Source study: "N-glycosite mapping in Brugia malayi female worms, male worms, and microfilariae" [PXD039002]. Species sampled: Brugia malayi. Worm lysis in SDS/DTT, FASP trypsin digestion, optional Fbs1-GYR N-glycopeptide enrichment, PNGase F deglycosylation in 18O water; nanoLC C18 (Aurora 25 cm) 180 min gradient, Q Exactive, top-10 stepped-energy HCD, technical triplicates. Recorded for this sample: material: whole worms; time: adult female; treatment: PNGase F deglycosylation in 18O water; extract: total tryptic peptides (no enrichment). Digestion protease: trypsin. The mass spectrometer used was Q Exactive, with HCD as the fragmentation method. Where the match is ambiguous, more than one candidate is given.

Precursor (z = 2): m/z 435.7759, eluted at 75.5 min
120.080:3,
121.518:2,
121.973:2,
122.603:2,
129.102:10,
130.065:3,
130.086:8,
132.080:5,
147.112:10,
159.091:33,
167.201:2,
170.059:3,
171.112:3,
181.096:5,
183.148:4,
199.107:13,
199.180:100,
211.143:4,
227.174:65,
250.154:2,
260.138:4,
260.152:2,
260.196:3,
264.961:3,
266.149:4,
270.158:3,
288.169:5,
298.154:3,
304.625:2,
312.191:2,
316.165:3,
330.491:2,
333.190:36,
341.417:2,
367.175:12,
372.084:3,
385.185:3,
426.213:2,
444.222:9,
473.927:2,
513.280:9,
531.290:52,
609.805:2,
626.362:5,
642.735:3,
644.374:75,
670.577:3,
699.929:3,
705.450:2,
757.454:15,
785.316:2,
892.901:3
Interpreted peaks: 147.112: y1 +K, 333.190: y2 +W, 531.290: y4 +PT, 266.149: y4^2, 644.374: y5 +L, 757.454: y6 +L, 227.174: b2 +IL, 129.102: y1-H2O, 130.086: y1-NH3, 316.165: y2-NH3, 513.280: y4-H2O, 626.362: y5-H2O, 199.180: a2, 171.112: internal PT-CO, 181.096: internal PT-H2O, 183.148: internal LP-CO, 199.107: internal PT, 211.143: internal LP, 312.191: internal LPT, 367.175: internal PTW-H2O, 385.185: internal PTW, 159.091: immonium W
Candidate sequences:
* ILLPTWK, very high, 98%
Modifications: none
Mass error: -0.3 ppm
Matched intensity: 84%
Backbone bonds with an ion: 5 of 6
Protein: Bm5037 (Bm5037, A0A0H5SSD3)
Protein positions: 242-248
Order taken from the database: P4-T5